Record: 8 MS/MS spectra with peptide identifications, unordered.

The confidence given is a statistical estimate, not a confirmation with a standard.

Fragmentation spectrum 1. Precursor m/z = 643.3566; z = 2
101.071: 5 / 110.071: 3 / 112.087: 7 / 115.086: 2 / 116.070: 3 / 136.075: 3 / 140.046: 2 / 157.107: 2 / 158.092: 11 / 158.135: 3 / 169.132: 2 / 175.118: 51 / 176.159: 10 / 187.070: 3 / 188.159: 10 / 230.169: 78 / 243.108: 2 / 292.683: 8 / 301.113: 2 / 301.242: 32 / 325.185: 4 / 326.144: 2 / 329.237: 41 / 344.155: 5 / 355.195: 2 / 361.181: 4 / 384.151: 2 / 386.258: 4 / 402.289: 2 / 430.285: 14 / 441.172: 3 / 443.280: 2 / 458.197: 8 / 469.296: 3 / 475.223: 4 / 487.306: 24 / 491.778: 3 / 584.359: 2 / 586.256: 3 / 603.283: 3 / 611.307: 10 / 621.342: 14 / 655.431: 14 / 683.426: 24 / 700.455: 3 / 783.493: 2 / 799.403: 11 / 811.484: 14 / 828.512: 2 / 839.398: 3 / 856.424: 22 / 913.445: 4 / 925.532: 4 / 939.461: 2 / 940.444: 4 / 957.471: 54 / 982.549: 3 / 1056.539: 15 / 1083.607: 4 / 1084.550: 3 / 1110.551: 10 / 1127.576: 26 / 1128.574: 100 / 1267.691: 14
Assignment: [+229.1629]-VTGPVQNGER (99%)
Theoretical neutral mass: 1284.6989 Da
Measured neutral mass: 1284.699 Da
Ions assigned: 230.169 [cleaved tag]; 957.471 [y9]; 175.118 [y1]; 329.237 [b1]; 301.242 [a1]; 487.306 [b3]; 683.426 [b5]; 856.424 [y8]; 430.285 [b2]; 655.431 [a5]; 811.484 [b6]; 158.092 [y1-NH3]; 799.403 [y7]; 458.197 [y4-NH3]; 112.087 [imm R-NH3]; 344.155 [y3-NH3]; 101.071 [imm Q]; 475.223 [y4]; 940.444 [y9-NH3]; 325.185 [int. PVQ]; 925.532 [b7]; 361.181 [y3]; 982.549 [b8]; 603.283 [y5]; 839.398 [y8-NH3]; 187.070 [int. GE]; 586.256 [y5-NH3]; 469.296 [b3-H2O]; 584.359 [b4]; 783.493 [a6]; 355.195 [int. TGPV]; 243.108 [int. QN]; 939.461 [y9-H2O]; 402.289 [a2]; 301.113 [int. NGE]; 157.107 [y1-H2O]

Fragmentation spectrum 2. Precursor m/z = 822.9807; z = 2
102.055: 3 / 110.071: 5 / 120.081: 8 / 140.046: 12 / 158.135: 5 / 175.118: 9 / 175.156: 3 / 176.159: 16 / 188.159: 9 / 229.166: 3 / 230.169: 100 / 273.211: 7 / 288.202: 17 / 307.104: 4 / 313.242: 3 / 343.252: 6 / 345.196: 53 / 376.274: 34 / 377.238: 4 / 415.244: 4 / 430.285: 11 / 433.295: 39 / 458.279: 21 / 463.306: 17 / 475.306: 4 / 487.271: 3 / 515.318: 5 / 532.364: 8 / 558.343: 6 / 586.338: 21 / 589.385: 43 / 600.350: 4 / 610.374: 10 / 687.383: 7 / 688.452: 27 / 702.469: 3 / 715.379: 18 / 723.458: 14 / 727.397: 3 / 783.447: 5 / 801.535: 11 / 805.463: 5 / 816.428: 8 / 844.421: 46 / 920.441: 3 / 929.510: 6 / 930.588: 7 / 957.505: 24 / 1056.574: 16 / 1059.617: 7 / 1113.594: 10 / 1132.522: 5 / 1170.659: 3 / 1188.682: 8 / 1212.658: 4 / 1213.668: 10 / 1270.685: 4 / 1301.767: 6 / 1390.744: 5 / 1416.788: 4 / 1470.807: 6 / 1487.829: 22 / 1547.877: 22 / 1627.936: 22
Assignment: [+229.1629]-DLQEEIVGVGK[+229.1629] (99%)
Theoretical neutral mass: 1643.9500 Da
Measured neutral mass: 1643.947 Da
Ions assigned: 230.169 [cleaved tag]; 345.196 [b1]; 844.421 [b5]; 589.385 [y4]; 433.295 [y2]; 376.274 [y1]; 688.452 [y5]; 957.505 [b6]; 586.338 [b3]; 458.279 [b2]; 715.379 [b4]; 1056.574 [b7]; 430.285 [a2]; 801.535 [y6]; 1113.594 [b8]; 532.364 [y3]; 816.428 [a5]; 687.383 [a4]; 1059.617 [y8]; 558.343 [a3]; 929.510 [a6]; 1212.658 [b9]; 102.055 [imm E]; 1170.659 [y9-NH3]

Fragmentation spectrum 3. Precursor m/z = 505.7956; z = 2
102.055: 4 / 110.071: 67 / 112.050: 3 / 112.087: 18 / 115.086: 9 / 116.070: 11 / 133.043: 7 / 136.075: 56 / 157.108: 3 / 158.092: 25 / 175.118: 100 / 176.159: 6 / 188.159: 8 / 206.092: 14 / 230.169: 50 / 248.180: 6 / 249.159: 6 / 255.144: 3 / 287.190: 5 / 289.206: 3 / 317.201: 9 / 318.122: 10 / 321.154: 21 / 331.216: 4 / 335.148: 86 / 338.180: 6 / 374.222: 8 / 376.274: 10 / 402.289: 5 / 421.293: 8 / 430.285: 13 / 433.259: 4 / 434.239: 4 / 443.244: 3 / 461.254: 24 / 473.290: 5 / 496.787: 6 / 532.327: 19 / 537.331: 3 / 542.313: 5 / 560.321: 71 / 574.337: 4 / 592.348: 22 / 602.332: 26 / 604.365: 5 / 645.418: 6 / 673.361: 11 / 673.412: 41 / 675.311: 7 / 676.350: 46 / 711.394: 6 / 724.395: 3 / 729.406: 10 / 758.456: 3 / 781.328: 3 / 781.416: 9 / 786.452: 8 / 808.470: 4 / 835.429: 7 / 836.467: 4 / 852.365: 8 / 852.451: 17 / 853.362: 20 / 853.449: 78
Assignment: [+229.1629]-GSSVLYR (99%)
Theoretical neutral mass: 1009.5759 Da
Measured neutral mass: 1009.577 Da
Ions assigned: 175.118 [y1]; 560.321 [b4]; 136.075 [imm Y]; 230.169 [cleaved tag]; 158.092 [y1-NH3]; 461.254 [b3]; 321.154 [y2-NH3]; 532.327 [a4]; 112.087 [imm R-NH3]; 374.222 [b2]; 496.787 [p-H2O²⁺]; 338.180 [y2]; 287.190 [b1]; 542.313 [b4-H2O]; 434.239 [y3-NH3]; 433.259 [a3]; 836.467 [b6]; 808.470 [a6]; 443.244 [b3-H2O]; 157.108 [y1-H2O]; 724.395 [y6]

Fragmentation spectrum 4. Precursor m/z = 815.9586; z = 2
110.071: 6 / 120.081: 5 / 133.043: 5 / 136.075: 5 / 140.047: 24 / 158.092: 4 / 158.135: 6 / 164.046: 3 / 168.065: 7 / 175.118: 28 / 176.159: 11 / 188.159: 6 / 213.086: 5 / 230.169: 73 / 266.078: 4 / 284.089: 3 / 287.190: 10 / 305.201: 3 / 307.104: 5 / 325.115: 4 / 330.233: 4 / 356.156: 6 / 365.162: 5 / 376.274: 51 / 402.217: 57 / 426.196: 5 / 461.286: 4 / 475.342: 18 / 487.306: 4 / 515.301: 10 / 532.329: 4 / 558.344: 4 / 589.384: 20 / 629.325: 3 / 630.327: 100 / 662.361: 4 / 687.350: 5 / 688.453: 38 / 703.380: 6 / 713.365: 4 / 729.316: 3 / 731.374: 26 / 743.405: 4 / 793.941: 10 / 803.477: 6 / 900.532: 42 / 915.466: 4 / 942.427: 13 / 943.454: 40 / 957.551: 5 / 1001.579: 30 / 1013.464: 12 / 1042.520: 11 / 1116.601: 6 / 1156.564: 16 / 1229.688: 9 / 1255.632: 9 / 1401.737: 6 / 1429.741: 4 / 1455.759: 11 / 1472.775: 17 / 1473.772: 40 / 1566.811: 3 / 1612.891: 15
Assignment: [+229.1629]-GDIDTPDVNVK[+229.1629] (99%)
Theoretical neutral mass: 1629.8979 Da
Measured neutral mass: 1629.903 Da
Ions assigned: 630.327 [b4]; 230.169 [cleaved tag]; 402.217 [b2]; 376.274 [y1]; 900.532 [y6]; 943.454 [b7]; 688.453 [y4]; 1001.579 [y7]; 731.374 [b5]; 589.384 [y3]; 475.342 [y2]; 1156.564 [b9]; 1042.520 [b8]; 515.301 [b3]; 287.190 [b1]; 1229.688 [y9]; 1255.632 [b10]; 1116.601 [y8]; 803.477 [y5]; 703.380 [a5]; 426.196 [int. PDVN]; 213.086 [int. PD]; 487.306 [a3]; 713.365 [b5-H2O]

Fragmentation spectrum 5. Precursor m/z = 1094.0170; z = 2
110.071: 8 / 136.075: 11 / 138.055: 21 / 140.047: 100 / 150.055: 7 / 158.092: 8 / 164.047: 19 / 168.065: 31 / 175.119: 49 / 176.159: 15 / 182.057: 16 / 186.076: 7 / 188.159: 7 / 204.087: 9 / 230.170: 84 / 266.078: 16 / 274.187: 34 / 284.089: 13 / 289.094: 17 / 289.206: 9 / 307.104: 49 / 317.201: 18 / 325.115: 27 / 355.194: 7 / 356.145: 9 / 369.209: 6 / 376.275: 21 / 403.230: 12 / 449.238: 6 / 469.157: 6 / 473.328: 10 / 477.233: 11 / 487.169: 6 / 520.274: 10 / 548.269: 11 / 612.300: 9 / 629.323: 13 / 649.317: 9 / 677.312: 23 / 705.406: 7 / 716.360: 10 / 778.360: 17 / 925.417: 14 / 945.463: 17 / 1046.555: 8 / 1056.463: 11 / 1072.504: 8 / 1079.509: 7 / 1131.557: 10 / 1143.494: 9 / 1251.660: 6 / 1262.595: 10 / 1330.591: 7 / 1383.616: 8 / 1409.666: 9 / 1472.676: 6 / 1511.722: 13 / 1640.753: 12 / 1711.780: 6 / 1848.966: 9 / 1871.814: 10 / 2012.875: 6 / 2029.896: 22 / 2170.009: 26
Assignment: [+229.1629]-SC[+57.0215]AETFMSVSAASPEEVR (99%)
Theoretical neutral mass: 2186.0187 Da
Measured neutral mass: 2186.019 Da
Ions assigned: 230.170 [cleaved tag]; 175.119 [y1]; 274.187 [y2]; 677.312 [b4]; 317.201 [b1]; 778.360 [b5]; 945.463 [y9]; 925.417 [b6]; 629.323 [y5]; 403.230 [y3]; 548.269 [b3]; 1056.463 [b7]; 477.233 [b2]; 1131.557 [y11]; 1262.595 [y12]; 716.360 [y6]; 520.274 [a3]; 1409.666 [y13]; 649.317 [a4]; 612.300 [y5-NH3]; 289.206 [a1]; 356.145 [int. PEE]; 1143.494 [b8]; 158.092 [y1-NH3]; 2012.875 [b17]; 449.238 [a2]

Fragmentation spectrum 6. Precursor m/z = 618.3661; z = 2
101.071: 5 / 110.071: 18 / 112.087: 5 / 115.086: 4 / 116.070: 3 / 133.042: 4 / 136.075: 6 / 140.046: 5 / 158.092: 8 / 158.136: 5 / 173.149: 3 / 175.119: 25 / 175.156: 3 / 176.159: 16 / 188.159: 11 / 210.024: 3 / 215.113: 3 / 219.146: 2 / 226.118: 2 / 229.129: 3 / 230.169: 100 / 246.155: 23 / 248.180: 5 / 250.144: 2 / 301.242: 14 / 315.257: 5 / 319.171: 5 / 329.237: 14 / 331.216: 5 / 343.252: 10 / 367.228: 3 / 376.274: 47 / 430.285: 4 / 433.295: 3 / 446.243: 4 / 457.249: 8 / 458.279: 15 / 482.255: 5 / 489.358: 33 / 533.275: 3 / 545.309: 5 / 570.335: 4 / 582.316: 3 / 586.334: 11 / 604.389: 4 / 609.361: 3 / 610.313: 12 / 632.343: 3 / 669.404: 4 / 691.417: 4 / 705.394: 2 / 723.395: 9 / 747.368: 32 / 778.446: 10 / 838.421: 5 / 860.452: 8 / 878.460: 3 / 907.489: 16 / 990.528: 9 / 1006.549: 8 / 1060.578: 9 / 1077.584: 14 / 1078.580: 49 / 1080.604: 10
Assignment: [+229.1629]-VESSDLK[+229.1629] (99%)
Theoretical neutral mass: 1234.7175 Da
Measured neutral mass: 1234.718 Da
Ions assigned: 230.169 [cleaved tag]; 376.274 [y1]; 489.358 [y2]; 747.368 [b5]; 907.489 [y6]; 458.279 [b2]; 329.237 [b1]; 301.242 [a1]; 778.446 [y5]; 860.452 [b6]; 545.309 [b3]; 691.417 [y4]; 430.285 [a2]; 604.389 [y3]; 609.361 [p-H2O²⁺]; 632.343 [b4]

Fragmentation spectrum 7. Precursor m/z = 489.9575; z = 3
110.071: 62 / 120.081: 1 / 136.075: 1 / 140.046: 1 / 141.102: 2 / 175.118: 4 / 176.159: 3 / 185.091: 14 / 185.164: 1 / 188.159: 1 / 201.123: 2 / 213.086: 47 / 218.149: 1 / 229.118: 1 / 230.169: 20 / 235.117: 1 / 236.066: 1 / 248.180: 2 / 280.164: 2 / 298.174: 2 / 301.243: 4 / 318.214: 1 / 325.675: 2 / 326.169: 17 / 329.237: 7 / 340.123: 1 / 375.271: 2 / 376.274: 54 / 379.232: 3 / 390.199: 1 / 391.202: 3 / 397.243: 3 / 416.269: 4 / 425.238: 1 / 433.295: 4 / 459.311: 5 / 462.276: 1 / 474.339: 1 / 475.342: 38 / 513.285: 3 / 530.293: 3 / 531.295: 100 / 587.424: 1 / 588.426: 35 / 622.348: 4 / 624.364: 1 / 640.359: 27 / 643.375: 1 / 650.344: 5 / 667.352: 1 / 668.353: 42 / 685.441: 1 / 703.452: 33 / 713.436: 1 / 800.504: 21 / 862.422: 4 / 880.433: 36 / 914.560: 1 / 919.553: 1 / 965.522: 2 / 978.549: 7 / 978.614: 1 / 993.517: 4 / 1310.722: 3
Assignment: [+229.1629]-VSDHPDLVK[+229.1629] (99%)
Theoretical neutral mass: 1466.8499 Da
Measured neutral mass: 1466.851 Da
Ions assigned: 531.295 [b3]; 110.071 [imm H]; 376.274 [y1]; 213.086 [int. PD]; 668.353 [b4]; 475.342 [y2]; 880.433 [b6]; 588.426 [y3]; 703.452 [y4]; 640.359 [a4]; 800.504 [y5]; 230.169 [cleaved tag]; 326.169 [int. PDL]; 185.091 [int. PD-CO]; 329.237 [b1]; 650.344 [b4-H2O]; 862.422 [b6-H2O]; 416.269 [b2]; 301.243 [a1]; 993.517 [b7]; 513.285 [b3-H2O]; 965.522 [a7]; 201.123 [int. DL-CO]; 325.675 [b4-H2O²⁺]; 235.117 [int. HP]; 425.238 [int. PDLV]; 229.118 [int. DL]; 685.441 [y4-H2O]; 340.123 [int. SDH]; 919.553 [y6-H2O]

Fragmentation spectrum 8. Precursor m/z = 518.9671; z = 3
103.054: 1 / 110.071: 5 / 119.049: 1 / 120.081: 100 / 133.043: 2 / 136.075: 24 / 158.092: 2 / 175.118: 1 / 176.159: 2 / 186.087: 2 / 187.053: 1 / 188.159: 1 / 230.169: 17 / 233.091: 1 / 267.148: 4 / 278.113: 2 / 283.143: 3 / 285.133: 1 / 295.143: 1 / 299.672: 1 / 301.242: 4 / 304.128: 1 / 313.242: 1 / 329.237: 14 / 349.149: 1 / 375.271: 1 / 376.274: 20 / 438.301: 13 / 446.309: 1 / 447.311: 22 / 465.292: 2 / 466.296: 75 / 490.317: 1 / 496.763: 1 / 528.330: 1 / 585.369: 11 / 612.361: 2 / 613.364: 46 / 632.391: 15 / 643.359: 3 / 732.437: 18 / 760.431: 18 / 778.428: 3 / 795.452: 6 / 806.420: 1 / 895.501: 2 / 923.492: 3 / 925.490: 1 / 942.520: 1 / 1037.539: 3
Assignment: [+229.1629]-VHFFYNAAK[+229.1629] (99%)
Theoretical neutral mass: 1553.8760 Da
Measured neutral mass: 1553.879 Da
Ions assigned: 120.081 [imm F]; 466.296 [b2]; 613.364 [b3]; 136.075 [imm Y]; 447.311 [y2]; 376.274 [y1]; 760.431 [b4]; 732.437 [a4]; 230.169 [cleaved tag]; 632.391 [y4]; 329.237 [b1]; 438.301 [a2]; 585.369 [a3]; 795.452 [y5]; 110.071 [imm H]; 301.242 [a1]; 267.148 [int. FF-CO]; 1037.539 [b6]; 778.428 [y5-NH3]; 923.492 [b5]; 278.113 [int. YN]; 186.087 [int. NA]; 158.092 [int. NA-CO]; 895.501 [a5]; 295.143 [int. FF]; 349.149 [int. YNA]; 925.490 [y6-NH3]; 285.133 [int. HF]; 942.520 [y6]

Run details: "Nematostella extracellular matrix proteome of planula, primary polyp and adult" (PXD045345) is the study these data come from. The sample derives from Nematostella vectensis. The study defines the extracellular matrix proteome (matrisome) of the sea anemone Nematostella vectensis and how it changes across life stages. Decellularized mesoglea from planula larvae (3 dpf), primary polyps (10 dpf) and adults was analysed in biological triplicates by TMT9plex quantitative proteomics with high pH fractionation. Digestion enzyme: trypsin. Tandem mass spectra were obtained on Q Exactive.